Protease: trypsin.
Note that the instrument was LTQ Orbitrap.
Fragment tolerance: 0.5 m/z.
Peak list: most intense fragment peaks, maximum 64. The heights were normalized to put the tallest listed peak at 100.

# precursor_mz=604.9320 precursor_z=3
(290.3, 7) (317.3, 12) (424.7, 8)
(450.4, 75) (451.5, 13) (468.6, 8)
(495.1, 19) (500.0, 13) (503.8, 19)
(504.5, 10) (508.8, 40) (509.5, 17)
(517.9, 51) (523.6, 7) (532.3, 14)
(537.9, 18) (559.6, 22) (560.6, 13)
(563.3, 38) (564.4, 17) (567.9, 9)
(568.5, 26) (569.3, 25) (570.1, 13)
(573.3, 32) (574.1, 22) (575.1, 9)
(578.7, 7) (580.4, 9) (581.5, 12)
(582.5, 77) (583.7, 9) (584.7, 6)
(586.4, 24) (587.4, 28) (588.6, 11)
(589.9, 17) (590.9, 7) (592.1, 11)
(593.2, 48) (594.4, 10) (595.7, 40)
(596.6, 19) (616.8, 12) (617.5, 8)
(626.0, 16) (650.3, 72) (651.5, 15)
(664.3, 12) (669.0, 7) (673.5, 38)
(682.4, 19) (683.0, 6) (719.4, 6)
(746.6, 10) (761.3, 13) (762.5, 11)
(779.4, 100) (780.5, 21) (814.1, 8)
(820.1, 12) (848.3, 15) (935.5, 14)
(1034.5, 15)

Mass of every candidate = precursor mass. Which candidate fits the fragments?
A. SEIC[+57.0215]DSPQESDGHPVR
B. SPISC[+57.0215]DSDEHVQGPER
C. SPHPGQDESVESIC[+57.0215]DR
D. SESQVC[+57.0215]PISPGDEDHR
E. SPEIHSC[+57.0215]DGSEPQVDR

C: SPHPGQDESVESIC[+57.0215]DR. Matched b and y ion counts: 2 for A, 3 for B, 19 for C, 1 for D and 6 for E.

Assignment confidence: 0.99
Peak annotations:
- 290.3: y2
- 424.7: b8^2+
- 450.4: y3
- 451.5: y3 iso1
- 468.6: b9^2+
- 517.9: b10^2+
- 563.3: y4
- 564.4: y4 iso1
- 573.3: b11-H2O^2+
- 582.5: b11^2+
- 587.4: b6-NH3
- 626.0: b12^2+
- 650.3: y5
- 651.5: y5 iso1
- 673.5: b13-H2O^2+
- 682.4: b13^2+
- 719.4: b7
- 746.6: y13^2+
- 761.3: y6-H2O
- 779.4: y6
- 780.5: y6 iso1
- 820.1: b15^2+
- 848.3: b8
- 935.5: b9
- 1034.5: b10